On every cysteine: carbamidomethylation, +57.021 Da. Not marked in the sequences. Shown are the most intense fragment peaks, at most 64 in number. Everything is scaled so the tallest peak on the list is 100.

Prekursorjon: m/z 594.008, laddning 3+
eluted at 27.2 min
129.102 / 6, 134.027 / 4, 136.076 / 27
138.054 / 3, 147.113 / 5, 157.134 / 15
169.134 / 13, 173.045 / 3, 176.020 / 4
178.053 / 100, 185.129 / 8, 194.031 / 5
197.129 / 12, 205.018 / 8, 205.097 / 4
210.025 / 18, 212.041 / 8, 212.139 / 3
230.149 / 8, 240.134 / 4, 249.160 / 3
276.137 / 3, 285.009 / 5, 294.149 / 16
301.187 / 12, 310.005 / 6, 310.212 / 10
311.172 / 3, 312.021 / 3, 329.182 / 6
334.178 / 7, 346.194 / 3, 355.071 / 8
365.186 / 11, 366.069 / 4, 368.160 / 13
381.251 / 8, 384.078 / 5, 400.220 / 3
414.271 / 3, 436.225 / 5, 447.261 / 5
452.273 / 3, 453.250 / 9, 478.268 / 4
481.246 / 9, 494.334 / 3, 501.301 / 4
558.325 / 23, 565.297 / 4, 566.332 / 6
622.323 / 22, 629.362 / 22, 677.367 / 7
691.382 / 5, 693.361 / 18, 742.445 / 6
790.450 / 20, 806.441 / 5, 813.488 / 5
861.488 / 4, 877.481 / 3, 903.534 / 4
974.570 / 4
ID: FGYILPVLALAGSLAM[+15.9949]K
P(correct): 0.99
Molecular formula: C85H138N18O21S
Share of listed intensity explained: 53%
Cleavages seen: 14 of 16
Neutral mass: 1779.002 Da
Fragment ions: 147.113 = y1, 294.149 = y2, 365.186 = y3, 478.268 = y4, 565.297 = y5, 622.323 = y6, 693.361 = y7, 806.441 = y8, 877.481 = y9, 205.097 = b2, 368.160 = b3, 481.246 = b4, 691.382 = b6, 790.450 = b7, 903.534 = b8, 974.570 = b9, 129.102 = y1-H2O, 230.149 = y2-CH4SO, 276.137 = y2-H2O, 301.187 = y3-CH4SO, 414.271 = y4-CH4SO, 501.301 = y5-CH4SO, 558.325 = y6-CH4SO, 629.362 = y7-CH4SO, 742.445 = y8-CH4SO, 813.488 = y9-CH4SO, 453.250 = a4, 310.212 = int LPV, 329.182 = int LAGS, 334.178 = int GYI, 381.251 = int PVLA, 447.261 = int GYIL, 494.334 = int PVLAL, 136.076 = Imm-Y

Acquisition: Enzyme used for proteolysis: trypsin. These are HCD spectra acquired on Q Exactive.